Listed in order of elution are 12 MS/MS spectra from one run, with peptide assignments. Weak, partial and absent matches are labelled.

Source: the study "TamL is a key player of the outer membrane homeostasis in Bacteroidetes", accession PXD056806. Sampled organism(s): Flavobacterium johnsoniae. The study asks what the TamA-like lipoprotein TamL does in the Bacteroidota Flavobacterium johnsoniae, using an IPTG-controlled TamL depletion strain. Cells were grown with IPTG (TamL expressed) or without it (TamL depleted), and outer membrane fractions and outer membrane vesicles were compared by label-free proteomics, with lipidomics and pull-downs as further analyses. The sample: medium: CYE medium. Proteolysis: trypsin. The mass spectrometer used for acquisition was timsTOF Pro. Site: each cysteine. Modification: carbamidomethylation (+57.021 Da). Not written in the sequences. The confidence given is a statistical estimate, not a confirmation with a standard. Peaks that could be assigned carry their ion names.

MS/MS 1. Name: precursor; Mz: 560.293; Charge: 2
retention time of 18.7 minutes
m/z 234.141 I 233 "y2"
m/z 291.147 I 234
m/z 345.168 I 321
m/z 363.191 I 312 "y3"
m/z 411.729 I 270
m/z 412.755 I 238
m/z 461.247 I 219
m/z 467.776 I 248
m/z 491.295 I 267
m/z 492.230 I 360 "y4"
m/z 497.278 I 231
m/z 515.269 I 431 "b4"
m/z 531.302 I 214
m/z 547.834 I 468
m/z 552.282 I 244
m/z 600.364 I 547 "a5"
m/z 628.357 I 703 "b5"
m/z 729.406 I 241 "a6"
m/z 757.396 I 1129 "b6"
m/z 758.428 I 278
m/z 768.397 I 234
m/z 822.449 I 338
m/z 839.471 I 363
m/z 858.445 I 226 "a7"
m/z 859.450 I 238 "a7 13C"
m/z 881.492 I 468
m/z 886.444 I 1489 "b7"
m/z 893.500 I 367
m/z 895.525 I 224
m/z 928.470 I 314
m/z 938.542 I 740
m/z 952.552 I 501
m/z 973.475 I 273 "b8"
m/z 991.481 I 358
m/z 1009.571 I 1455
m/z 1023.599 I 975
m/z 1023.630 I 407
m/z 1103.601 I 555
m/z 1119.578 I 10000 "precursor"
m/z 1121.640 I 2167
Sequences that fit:
1) RNPFIEESK (confidence 0.99)

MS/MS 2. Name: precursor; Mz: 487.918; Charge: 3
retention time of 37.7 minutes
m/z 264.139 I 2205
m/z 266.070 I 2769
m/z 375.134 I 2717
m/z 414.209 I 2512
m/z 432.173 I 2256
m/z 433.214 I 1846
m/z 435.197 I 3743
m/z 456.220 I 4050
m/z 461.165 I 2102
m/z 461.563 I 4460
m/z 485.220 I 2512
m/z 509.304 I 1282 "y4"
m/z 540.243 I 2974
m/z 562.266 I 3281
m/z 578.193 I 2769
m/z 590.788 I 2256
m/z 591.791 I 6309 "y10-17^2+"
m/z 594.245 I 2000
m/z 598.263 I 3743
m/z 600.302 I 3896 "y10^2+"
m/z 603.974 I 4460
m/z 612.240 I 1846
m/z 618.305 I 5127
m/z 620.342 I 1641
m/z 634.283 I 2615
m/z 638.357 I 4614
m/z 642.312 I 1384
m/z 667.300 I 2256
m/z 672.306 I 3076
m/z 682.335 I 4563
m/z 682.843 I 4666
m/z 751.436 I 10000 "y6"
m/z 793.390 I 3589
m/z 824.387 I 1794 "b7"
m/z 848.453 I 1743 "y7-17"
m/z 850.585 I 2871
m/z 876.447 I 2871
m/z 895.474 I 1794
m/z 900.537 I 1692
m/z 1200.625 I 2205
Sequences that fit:
1) VYGYNNIEFSKK (confidence 0.90)

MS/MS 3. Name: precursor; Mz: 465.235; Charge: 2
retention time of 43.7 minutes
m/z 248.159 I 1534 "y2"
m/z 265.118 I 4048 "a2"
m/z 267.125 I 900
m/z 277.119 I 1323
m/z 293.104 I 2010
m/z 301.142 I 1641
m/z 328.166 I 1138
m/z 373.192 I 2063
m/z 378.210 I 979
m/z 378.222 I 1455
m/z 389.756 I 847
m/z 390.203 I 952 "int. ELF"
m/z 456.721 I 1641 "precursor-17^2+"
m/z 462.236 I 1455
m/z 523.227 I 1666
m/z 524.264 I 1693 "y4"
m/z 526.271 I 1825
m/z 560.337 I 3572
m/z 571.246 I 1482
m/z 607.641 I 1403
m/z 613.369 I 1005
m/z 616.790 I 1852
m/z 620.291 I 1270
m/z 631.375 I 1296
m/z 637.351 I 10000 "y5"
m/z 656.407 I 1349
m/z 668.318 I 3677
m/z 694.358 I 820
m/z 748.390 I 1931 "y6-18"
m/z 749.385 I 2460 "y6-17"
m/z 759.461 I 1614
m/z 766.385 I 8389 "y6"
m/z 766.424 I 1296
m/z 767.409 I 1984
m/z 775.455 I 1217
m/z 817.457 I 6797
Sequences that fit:
1) YELFETK (confidence 0.90)

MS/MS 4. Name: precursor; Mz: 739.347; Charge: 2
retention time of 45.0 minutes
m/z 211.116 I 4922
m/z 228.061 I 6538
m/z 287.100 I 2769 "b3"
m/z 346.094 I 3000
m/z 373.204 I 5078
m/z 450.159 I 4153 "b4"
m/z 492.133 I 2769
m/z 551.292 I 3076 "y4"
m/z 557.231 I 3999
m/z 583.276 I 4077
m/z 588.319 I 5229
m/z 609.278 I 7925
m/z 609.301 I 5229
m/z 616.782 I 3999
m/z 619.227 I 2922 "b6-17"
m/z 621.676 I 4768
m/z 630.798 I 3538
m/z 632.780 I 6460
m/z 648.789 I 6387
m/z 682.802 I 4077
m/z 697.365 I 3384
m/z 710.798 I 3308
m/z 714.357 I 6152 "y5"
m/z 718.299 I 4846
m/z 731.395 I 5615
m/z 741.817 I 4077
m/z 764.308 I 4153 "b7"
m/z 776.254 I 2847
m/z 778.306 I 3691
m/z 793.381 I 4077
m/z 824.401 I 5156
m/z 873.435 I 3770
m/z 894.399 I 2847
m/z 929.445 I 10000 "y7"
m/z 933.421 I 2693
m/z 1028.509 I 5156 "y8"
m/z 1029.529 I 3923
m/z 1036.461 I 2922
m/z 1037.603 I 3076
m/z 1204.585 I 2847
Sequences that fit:
1) NDGYVSQYVNYR (confidence 0.90)

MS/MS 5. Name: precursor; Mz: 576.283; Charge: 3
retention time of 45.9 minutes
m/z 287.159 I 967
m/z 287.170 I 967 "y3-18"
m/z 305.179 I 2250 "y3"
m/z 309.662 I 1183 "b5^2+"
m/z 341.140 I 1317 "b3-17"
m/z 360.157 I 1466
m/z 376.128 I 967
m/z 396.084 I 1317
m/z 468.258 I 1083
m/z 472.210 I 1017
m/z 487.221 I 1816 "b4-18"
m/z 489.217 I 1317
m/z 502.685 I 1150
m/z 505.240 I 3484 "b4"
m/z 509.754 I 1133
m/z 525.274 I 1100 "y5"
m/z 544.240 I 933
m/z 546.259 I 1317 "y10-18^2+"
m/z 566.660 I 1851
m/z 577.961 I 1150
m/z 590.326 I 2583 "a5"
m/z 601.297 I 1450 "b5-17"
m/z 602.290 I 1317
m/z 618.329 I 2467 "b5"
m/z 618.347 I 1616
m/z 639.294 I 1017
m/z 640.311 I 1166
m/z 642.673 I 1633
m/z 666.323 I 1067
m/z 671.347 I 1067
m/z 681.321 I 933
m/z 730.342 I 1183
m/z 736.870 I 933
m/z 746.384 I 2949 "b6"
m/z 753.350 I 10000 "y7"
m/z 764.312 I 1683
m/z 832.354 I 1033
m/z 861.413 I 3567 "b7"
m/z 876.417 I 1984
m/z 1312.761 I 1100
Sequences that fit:
1) KDNFIQDINNGYSAK (confidence 0.99)

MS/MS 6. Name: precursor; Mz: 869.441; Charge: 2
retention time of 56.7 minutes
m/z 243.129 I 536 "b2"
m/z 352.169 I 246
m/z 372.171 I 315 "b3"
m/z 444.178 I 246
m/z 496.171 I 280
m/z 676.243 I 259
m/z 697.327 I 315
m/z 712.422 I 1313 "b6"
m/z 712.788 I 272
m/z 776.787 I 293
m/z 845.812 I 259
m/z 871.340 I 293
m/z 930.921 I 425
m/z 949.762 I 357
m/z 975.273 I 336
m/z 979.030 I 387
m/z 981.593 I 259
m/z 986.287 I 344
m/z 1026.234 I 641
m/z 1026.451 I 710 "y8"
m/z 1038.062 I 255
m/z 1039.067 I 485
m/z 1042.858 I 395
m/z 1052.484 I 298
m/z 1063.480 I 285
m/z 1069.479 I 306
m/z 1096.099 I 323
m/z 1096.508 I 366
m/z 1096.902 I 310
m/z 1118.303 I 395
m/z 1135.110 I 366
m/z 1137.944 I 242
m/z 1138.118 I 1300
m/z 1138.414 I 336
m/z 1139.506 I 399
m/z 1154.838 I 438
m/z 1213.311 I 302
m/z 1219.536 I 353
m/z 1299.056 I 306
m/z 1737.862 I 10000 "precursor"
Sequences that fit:
1) LEEVKIPENFDYNK (confidence 0.60)

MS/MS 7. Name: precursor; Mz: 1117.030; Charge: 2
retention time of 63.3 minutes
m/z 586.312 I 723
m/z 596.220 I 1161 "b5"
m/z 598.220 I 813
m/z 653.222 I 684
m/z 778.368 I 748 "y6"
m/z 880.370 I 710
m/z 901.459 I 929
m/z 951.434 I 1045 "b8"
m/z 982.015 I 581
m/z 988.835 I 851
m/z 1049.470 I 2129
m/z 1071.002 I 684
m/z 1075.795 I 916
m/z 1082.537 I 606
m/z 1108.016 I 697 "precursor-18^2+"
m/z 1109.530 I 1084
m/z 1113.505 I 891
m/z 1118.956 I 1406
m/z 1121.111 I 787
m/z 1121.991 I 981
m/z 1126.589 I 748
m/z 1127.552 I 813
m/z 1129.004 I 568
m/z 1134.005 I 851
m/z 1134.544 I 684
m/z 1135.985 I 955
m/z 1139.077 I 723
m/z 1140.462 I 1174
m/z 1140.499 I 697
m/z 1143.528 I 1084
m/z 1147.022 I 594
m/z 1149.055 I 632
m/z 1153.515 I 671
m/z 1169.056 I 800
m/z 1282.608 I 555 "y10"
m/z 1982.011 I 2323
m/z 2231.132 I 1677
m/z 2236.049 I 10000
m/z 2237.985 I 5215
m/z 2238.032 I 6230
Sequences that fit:
1) STDEYKNINYNIGYTYFK (confidence 0.60)

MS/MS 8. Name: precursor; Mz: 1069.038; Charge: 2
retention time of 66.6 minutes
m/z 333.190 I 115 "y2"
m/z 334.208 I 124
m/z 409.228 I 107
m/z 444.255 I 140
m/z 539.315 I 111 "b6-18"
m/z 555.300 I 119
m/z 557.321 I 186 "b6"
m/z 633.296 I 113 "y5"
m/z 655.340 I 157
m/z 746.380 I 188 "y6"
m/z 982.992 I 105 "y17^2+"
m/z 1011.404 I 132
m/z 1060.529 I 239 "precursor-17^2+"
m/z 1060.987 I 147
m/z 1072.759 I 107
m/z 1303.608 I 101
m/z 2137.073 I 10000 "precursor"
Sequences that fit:
1) TASLAIMNNPSYKLNADWK (confidence 0.90)

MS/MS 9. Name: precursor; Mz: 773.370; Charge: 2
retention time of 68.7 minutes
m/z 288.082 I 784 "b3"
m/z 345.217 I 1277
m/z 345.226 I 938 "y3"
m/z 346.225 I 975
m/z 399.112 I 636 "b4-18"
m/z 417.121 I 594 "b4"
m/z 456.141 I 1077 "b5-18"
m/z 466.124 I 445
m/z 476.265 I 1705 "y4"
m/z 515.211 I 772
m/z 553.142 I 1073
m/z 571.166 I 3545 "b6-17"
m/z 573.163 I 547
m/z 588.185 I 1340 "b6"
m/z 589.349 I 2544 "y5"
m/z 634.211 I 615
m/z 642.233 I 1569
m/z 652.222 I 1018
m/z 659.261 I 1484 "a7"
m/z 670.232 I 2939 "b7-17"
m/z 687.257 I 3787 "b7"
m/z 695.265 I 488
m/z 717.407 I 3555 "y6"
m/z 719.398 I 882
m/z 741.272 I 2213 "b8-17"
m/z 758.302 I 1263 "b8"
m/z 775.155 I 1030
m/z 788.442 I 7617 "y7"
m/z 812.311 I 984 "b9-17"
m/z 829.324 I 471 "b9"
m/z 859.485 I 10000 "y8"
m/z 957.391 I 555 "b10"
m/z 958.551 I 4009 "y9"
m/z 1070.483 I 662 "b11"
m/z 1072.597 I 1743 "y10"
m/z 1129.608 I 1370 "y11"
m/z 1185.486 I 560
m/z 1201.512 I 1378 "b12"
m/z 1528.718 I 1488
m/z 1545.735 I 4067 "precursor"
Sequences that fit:
1) GDDEGNVAAQLMGIR (confidence 0.99)

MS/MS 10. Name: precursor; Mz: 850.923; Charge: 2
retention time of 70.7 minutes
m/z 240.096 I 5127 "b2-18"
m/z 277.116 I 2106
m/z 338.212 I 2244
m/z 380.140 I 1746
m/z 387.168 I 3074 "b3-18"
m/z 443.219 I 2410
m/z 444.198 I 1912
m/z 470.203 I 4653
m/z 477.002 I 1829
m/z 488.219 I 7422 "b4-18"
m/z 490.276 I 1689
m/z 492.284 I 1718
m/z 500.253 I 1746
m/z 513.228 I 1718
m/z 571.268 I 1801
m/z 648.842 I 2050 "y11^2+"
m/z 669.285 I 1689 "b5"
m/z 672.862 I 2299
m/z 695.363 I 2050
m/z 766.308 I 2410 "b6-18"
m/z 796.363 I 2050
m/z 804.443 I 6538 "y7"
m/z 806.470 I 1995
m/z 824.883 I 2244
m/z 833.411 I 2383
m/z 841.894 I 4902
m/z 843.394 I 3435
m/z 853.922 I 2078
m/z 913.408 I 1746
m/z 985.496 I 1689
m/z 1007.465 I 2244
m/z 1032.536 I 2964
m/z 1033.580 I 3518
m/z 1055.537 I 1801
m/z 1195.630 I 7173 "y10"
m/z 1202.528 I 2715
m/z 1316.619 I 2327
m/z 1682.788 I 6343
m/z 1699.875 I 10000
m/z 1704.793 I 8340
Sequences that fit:
1) EQFTYDINSIETLK (confidence 0.90)

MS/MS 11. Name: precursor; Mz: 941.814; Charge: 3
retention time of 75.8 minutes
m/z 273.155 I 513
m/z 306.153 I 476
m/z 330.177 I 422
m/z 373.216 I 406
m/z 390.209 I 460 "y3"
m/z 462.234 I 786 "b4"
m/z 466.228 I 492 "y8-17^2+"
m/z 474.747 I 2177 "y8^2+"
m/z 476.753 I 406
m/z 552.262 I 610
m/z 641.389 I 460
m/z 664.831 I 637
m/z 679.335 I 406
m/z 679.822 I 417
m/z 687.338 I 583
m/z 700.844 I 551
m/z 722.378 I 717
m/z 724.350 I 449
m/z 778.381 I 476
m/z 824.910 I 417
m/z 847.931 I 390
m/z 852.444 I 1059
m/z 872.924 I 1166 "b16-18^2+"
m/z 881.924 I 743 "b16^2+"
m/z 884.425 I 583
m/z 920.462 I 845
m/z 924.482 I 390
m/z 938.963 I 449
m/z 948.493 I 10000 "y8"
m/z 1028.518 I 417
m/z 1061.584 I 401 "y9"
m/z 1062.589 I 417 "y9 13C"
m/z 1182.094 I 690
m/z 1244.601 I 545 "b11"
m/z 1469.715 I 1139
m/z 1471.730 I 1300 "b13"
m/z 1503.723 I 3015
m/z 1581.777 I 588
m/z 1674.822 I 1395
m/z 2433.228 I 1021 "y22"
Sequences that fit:
1) LYNASPQFHSVQVGFSIPVFSQSQR (confidence 0.90)

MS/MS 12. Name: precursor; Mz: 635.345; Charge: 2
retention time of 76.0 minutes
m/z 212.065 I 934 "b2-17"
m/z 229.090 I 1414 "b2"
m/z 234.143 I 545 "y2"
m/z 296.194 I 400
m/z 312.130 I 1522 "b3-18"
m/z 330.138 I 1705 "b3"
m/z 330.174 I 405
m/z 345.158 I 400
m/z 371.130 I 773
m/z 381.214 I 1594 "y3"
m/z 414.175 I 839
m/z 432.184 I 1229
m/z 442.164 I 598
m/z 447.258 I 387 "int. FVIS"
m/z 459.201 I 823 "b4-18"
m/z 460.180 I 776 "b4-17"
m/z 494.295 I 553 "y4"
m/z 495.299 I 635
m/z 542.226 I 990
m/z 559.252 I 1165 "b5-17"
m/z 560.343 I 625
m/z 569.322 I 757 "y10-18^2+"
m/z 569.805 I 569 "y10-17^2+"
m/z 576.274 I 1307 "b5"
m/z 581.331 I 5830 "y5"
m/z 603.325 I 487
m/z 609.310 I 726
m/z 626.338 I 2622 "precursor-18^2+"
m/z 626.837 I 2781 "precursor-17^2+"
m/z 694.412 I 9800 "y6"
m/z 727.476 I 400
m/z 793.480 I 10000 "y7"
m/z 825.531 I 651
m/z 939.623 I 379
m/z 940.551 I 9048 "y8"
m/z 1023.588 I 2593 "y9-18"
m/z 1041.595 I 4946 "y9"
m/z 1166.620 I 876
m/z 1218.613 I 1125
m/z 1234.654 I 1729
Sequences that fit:
1) NNTFVISLFSK (confidence 0.99)